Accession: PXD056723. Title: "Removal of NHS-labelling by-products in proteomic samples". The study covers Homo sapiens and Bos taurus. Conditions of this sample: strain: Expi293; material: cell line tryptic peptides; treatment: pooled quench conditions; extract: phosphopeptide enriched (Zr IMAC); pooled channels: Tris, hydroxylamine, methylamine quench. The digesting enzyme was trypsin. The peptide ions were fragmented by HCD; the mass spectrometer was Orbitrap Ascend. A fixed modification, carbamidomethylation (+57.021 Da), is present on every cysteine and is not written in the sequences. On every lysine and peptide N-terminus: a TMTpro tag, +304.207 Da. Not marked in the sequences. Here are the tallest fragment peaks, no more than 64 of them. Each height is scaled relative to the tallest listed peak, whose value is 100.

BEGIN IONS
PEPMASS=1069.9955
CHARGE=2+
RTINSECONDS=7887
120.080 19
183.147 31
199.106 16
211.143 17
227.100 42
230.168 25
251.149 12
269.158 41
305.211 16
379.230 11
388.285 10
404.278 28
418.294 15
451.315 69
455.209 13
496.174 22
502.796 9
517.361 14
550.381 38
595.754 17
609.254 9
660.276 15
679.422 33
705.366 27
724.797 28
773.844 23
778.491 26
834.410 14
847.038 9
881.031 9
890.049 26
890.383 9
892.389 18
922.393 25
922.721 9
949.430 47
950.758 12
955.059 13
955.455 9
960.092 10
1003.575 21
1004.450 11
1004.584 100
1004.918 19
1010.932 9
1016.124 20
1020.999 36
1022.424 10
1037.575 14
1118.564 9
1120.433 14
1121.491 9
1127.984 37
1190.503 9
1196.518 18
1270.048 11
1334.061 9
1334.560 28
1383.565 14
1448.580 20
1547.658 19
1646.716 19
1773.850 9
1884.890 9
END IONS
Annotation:
m/z 269.158: y2
m/z 418.294: b1
m/z 517.361: b2
m/z 1118.564: b7
m/z 1004.450: b14^2
m/z 251.149: y2-H2O
m/z 773.844: b11-H3PO4^2
m/z 955.455: b14-H3PO4^2
m/z 1020.999: prec-H3PO4^2
m/z 120.080: Imm-F
m/z 305.211: tag ion
Peptide: LVSFHDDS(ph)DEDLLHI - strong
Modifications: phosphorylation on S8 | Molecular formula: C85[13C]7H141N20[15N]2O34P | Calculated monoisotopic mass: 2137.9894 Da | Precursor error: -6.0 ppm | Share of listed intensity explained: 16% | Backbone bonds with an ion: 5 of 14 | Precursor neutral mass: 2137.976 Da | Residues whose order the peaks leave open: S3-D7, S8-L13